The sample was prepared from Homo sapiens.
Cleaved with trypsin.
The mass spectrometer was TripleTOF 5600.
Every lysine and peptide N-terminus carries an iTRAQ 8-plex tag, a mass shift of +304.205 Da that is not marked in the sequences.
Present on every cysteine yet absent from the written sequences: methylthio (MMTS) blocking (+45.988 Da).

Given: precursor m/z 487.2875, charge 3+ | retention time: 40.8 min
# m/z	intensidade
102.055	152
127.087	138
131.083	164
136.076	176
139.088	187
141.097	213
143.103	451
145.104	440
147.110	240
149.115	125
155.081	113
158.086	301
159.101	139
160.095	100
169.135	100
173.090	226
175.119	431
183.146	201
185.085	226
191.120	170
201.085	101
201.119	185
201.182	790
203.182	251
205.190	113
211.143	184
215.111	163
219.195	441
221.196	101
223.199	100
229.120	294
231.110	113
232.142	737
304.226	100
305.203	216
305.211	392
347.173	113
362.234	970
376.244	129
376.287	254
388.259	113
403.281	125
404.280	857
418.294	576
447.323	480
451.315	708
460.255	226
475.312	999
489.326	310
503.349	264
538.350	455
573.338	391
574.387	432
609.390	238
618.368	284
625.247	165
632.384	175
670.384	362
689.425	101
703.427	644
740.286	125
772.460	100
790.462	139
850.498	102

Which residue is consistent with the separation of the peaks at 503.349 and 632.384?
The separation is 129.035, consistent with glutamate (E) at residue mass 129.043.

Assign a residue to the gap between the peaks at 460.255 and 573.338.
Here the gap is 113.083, a match for leucine or isoleucine (L/I) with its residue mass of 113.084.

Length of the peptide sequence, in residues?
Peptide length = 11 residues.

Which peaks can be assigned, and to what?
y1: 175.119
y2: 232.142
y3: 347.173
y4: 460.255
y5: 573.338
y6: 670.384
b1: 404.280
b2: 503.349
b3: 632.384
b4: 689.425
b5: 790.462
y2-NH3: 215.111
b5-H2O: 772.460
a1: 376.287
E immonium: 102.055
cleaved tag: 305.211

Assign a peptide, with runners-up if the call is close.
VVEGTPLIDGR (very strong)

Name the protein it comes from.
Delta(14)-sterol reductase LBR (LBR, Q14739), residues 280 to 290.